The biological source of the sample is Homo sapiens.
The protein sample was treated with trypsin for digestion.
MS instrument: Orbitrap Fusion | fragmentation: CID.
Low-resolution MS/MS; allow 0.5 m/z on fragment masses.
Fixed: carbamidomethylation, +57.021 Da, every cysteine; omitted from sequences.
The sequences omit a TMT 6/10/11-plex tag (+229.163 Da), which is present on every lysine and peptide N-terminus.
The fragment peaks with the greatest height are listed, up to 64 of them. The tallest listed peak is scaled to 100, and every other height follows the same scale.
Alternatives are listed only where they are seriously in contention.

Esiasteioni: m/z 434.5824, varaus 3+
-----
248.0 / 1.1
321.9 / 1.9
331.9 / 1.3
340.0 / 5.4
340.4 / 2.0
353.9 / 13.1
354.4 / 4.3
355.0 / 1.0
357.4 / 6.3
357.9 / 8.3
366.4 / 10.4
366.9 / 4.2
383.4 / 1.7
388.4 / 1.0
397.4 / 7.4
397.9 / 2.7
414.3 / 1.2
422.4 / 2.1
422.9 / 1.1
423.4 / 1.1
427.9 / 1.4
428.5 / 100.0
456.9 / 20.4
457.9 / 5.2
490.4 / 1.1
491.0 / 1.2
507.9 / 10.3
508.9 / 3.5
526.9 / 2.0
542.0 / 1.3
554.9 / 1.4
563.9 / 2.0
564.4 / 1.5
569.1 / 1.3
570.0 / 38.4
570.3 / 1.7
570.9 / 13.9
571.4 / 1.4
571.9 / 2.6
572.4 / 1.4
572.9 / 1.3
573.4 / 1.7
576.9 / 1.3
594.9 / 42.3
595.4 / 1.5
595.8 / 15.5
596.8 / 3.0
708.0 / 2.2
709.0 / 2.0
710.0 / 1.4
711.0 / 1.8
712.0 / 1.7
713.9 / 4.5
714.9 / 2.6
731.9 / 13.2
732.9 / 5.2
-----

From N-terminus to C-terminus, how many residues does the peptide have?
The peptide is 8 residues long.

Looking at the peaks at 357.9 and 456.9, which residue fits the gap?
The observed gap, 99.0, agrees with the residue mass of valine (V), 99.1.

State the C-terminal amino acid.
It is arginine (R).

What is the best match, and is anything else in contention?
QVLHSWFR
Confidence: confident, 98%

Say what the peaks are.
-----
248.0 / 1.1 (n/a)
321.9 / 1.9 (n/a)
331.9 / 1.3 (n/a)
340.0 / 5.4 (n/a)
340.4 / 2.0 (n/a)
353.9 / 13.1 (b4^2+)
354.4 / 4.3 (n/a)
355.0 / 1.0 (n/a)
357.4 / 6.3 (n/a)
357.9 / 8.3 (b1)
366.4 / 10.4 (y5^2+)
366.9 / 4.2 (n/a)
383.4 / 1.7 (n/a)
388.4 / 1.0 (n/a)
397.4 / 7.4 (b5^2+)
397.9 / 2.7 (n/a)
414.3 / 1.2 (n/a)
422.4 / 2.1 (n/a)
422.9 / 1.1 (n/a)
423.4 / 1.1 (n/a)
427.9 / 1.4 (n/a)
428.5 / 100.0 (precursor-H2O^3+)
456.9 / 20.4 (b2)
457.9 / 5.2 (b2 iso1)
490.4 / 1.1 (n/a)
491.0 / 1.2 (n/a)
507.9 / 10.3 (y3)
508.9 / 3.5 (y3 iso1)
526.9 / 2.0 (n/a)
542.0 / 1.3 (n/a)
554.9 / 1.4 (n/a)
563.9 / 2.0 (n/a)
564.4 / 1.5 (n/a)
569.1 / 1.3 (n/a)
570.0 / 38.4 (b3)
570.3 / 1.7 (n/a)
570.9 / 13.9 (n/a)
571.4 / 1.4 (n/a)
571.9 / 2.6 (n/a)
572.4 / 1.4 (n/a)
572.9 / 1.3 (n/a)
573.4 / 1.7 (n/a)
576.9 / 1.3 (n/a)
594.9 / 42.3 (y4)
595.4 / 1.5 (n/a)
595.8 / 15.5 (n/a)
596.8 / 3.0 (n/a)
708.0 / 2.2 (n/a)
709.0 / 2.0 (n/a)
710.0 / 1.4 (n/a)
711.0 / 1.8 (n/a)
712.0 / 1.7 (n/a)
713.9 / 4.5 (n/a)
714.9 / 2.6 (n/a)
731.9 / 13.2 (y5)
732.9 / 5.2 (y5 iso1)
-----

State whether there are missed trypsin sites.
The peptide contains none.